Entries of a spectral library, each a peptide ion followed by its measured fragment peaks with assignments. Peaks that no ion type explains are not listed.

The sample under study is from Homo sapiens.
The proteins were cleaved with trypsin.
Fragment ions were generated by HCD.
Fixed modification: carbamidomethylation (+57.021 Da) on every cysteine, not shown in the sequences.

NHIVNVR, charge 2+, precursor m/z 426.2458
110.071(422) <imm H>;
112.087(19) <imm R-17>;
158.093(38) <y(1)-17>;
175.119(143) <y(1)>;
186.124(16) <internal-VN-28>;
214.119(41) <internal-VN>;
223.155(100) <internal-HI-28>;
235.083(596) <b(2)-17>;
251.151(70) <internal-HI>;
252.109(593) <b(2)>;
257.161(35) <y(2)-17>;
274.187(24) <y(2)>;
300.696(12) <y(5)^2>;
327.203(30) <internal-IVN>;
347.183(14) <b(3)-18>;
348.166(50) <b(3)-17>;
365.191(105) <b(3)>;
369.224(175) <y(6)^2>;
371.205(34) <y(3)-17>;
388.230(130) <y(3)>;
417.732(144) <prec-17^2>;
464.265(15) <b(4)>;
470.271(26) <y(4)-17>;
487.298(799) <y(4)>;
578.303(14) <b(5)>;
600.383(999) <y(5)>
Match confidence: 0.99

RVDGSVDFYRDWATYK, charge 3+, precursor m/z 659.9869
120.080(933) <b(2)-17^2>;
129.101(606) <y(1)-18>;
130.085(413) <y(1)-17>;
136.075(999) <imm Y>;
147.112(743) <y(1)>;
159.091(159) <imm W>;
310.176(365) <y(2)>;
371.204(239) <b(3)>;
470.239(495) <y(7)^2>;
625.303(335) <y(9)^2>;
653.983(171) <prec-18^3>;
654.317(306) <prec-17^3>;
655.811(384) <b(11)^2>;
729.354(531) <b(7)>;
748.854(153) <b(12)^2>;
749.353(193) <b(12)^2 M+1>;
784.370(476) <b(13)^2>;
825.886(328) <b(14)-18^2>;
826.389(476) <b(14)-17^2>;
834.891(566) <b(14)^2>;
835.393(648) <b(14)^2 M+1>;
876.425(178) <b(8)>;
902.429(345) <y(15)-18^2>;
916.429(324) <b(15)^2>;
916.925(451) <b(15)^2 M+1>
Match confidence: 0.99